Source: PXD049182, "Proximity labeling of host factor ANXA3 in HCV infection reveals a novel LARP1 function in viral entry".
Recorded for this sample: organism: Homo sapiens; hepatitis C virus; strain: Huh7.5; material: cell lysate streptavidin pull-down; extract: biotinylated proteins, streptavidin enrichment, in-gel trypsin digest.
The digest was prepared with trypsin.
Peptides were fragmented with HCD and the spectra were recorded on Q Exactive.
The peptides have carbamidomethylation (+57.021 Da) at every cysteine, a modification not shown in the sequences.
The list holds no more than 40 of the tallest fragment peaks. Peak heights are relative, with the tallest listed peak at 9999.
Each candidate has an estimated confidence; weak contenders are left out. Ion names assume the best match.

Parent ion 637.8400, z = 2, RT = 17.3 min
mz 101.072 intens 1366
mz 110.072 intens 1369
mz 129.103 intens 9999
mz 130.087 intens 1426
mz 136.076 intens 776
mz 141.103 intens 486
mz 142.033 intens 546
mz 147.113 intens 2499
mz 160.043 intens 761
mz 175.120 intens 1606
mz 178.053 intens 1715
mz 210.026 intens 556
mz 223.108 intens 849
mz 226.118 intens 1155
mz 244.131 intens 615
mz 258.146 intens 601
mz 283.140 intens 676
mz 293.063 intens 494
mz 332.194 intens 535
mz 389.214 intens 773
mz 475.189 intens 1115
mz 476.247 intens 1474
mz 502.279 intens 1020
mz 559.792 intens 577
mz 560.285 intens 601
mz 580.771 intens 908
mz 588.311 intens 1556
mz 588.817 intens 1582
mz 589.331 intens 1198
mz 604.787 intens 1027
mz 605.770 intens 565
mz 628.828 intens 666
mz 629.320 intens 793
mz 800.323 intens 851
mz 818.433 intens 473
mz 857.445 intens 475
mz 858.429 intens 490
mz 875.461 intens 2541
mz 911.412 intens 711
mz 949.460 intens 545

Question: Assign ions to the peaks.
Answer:
a2 129.103
y9 875.461
y1 147.113
y12²⁺ M+1 588.817
y12²⁺ 588.311
y5 476.247
y1-NH3 130.087
imm(Q) 101.072
y6 589.331
y10²⁺ 502.279
parent-NH3²⁺ 629.320
y4 389.214
parent-H2O²⁺ 628.828
a3 244.131
y2-NH3 258.146
y11²⁺ 559.792
y3 332.194
y9-NH3 858.429
y9-H2O 857.445
y8 818.433

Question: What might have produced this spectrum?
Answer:
* VGDKGTQLSGGQK [99%]

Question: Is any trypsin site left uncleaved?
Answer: 1 found, after K4.

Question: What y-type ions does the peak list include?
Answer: y1, y3, y4, y5, y6, y8, y9, y10, y11 and y12.

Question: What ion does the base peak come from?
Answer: m/z 129.103 is identified as a2, representing the first 2 residues (VG), charge 1+, minus CO.

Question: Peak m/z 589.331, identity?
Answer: The ion observed at m/z 589.331 is y6. It represents the last 6 residues (LSGGQK), charge 1+.